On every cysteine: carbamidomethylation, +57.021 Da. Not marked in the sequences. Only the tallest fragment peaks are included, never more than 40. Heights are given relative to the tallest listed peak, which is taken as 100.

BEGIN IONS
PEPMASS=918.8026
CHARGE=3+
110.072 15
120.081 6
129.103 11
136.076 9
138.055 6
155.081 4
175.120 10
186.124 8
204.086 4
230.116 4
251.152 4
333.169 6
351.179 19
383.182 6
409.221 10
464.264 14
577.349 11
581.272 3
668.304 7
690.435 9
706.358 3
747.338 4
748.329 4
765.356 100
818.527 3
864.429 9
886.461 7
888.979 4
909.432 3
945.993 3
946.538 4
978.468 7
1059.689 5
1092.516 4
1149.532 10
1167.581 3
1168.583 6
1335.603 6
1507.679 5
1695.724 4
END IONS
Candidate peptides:
1. NVHILLKQISGTDGEGNNVPSGDFSR [confident]
Mods: none
Theoretical neutral mass: 2753.3733 Da
Precursor error: +4.6 ppm
Intensity explained: 80%
Backbone bonds with an ion: 16 of 25
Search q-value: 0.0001
Protein: Laminin subunit alpha-3 (LAMA3, Q16787)
Position in protein: 1943-1968
Protein's organism: Homo sapiens
Neutral mass: 2753.386 Da
Residues the ladder does not order: N1-H3, Q8-I9, S10-D13, G14-E15, G22-D23, F24-S25
Interpreted peaks: 110.07 = imm(H), 120.08 = imm(F), 175.12 = y(1), 186.12 = a(2), 251.15 = internal HI, 333.17 = b(3)-H2O, 351.18 = b(3), 383.18 = y(7)++, 409.22 = y(3), 464.26 = b(4), 577.35 = b(5), 581.27 = y(5), 668.30 = y(6), 690.44 = b(6), 747.34 = y(7)-H2O, 748.33 = y(7)-NH3, 765.36 = y(7), 818.53 = b(7), 864.43 = y(8), 888.98 = b(17)++, 945.99 = b(18)++, 978.47 = y(9), 1092.52 = y(10), 1149.53 = y(11), 1335.60 = y(13), 1695.72 = y(17)

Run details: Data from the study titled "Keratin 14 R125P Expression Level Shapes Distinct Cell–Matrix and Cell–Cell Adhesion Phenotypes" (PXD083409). The sample material stems from Homo sapiens. Experimental condition: material: integrin adhesion complexes from keratinocytes; time: 72 h culture; extract: DTBP-crosslinked integrin adhesion complex isolation, in-gel trypsin digestion. Digested with trypsin. Instrument | Q Exactive HF.